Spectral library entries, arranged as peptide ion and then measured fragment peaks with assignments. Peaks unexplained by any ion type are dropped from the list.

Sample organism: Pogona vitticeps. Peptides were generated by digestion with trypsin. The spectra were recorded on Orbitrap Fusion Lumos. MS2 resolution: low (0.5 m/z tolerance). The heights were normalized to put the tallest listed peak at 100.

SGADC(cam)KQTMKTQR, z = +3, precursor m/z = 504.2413
1. 216.2:8 = b_3
2. 331.2:8 = b_4
3. 382.7:11 = y_6²⁺
4. 394.4:19 = y_9³⁺
5. 404.3:30 = y_3
6. 432.9:23 = y_10³⁺
7. 447.1:11 = y_7²⁺
8. 456.5:61 = y_11³⁺
9. 475.5:87 = y_12³⁺
10. 498.2:58 = precursor-H2O³⁺
11. 510.9:16 = y_8²⁺
12. 532.3:37 = y_4
13. 591.0:67 = y_9²⁺
14. 639.5:22 = y_10-H2O²⁺
15. 648.5:100 = y_10²⁺
16. 663.4:21 = y_5
17. 684.0:70 = y_11²⁺
18. 712.6:41 = y_12²⁺
19. 747.4:8 = b_7
20. 764.4:25 = y_6
21. 830.4:6 = b_8-H2O
22. 848.4:13 = b_8
23. 892.4:26 = y_7
24. 979.5:5 = b_9
25. 1020.6:6 = y_8
ID confidence: very strong, 99%

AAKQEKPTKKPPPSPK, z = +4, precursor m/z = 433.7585
1. 244.2:25 = y_2
2. 311.9:78 = y_6²⁺
3. 359.7:43 = y_10³⁺
4. 399.2:32 = b_4
5. 403.5:41 = b_11³⁺
6. 428.3:56 = y_4
7. 490.4:17 = y_9²⁺
8. 525.3:98 = y_5
9. 530.9:55 = y_14³⁺
10. 539.0:71 = y_10²⁺
11. 554.5:38 = y_15³⁺
12. 622.4:100 = y_6
13. 656.4:22 = b_6
14. 731.6:19 = y_13²⁺
ID confidence: very strong, 99%

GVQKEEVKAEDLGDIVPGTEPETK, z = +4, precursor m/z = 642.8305
1. 429.9:58 = y_8²⁺
2. 474.4:15 = y_4
3. 603.5:8 = y_5 or b_17³⁺
4. 607.5:16 = b_11²⁺
5. 663.9:9 = b_12²⁺
6. 671.5:13 = b_6
7. 692.6:10 = b_13²⁺
8. 704.4:7 = y_6
9. 750.0:100 = b_14²⁺
10. 761.4:19 = y_7
11. 770.5:22 = b_7
12. 797.5:13 = b_15-H2O²⁺
13. 806.7:37 = b_15²⁺
14. 840.5:12 = y_8-H2O
15. 858.5:92 = y_8
16. 898.6:9 = b_8
ID confidence: very strong, 99%

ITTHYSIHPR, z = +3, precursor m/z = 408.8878
1. 175.2:9 = y_1
2. 187.2:10 = a_2
3. 197.2:5 = b_2-H2O
4. 272.2:30 = y_2
5. 288.2:6 = a_3
6. 304.0:11 = y_7³⁺
7. 391.3:12 = y_3-H2O
8. 453.3:7 = b_4
9. 455.4:65 = y_7²⁺
10. 505.7:17 = y_8²⁺
11. 522.4:14 = y_4
12. 547.5:8 = y_9-H2O²⁺
13. 556.5:35 = y_9²⁺
14. 609.4:52 = y_5
15. 685.4:9 = b_6-H2O
16. 772.4:100 = y_6
17. 909.5:15 = y_7
ID confidence: very strong, 99%

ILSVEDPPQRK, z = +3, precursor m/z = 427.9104
1. 199.3:20 = a_2
2. 227.3:9 = b_2
3. 303.3:3 = y_2
4. 313.3:51 = y_5²⁺
5. 370.9:4 = y_6²⁺
6. 431.3:10 = y_3
7. 435.3:5 = y_7²⁺
8. 511.3:3 = y_4-NH3
9. 528.4:40 = y_4 or y_9²⁺
10. 584.6:8 = y_10²⁺
11. 625.4:100 = y_5
12. 740.5:9 = y_6
13. 869.5:16 = y_7
14. 968.5:3 = y_8
ID confidence: very strong, 99%

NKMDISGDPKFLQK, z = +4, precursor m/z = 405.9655
1. 258.2:13 = y_2-NH3
2. 275.2:11 = y_2
3. 356.2:17 = b_3-H2O
4. 380.8:100 = y_6²⁺
5. 388.2:39 = y_3
6. 466.7:19 = y_8²⁺
7. 472.2:18 = b_4-NH3
8. 489.3:59 = b_4
9. 510.4:56 = y_9²⁺
10. 535.4:33 = y_4
11. 602.4:15 = b_5
12. 663.4:27 = y_5
13. 760.5:32 = y_6
ID confidence: very strong, 99%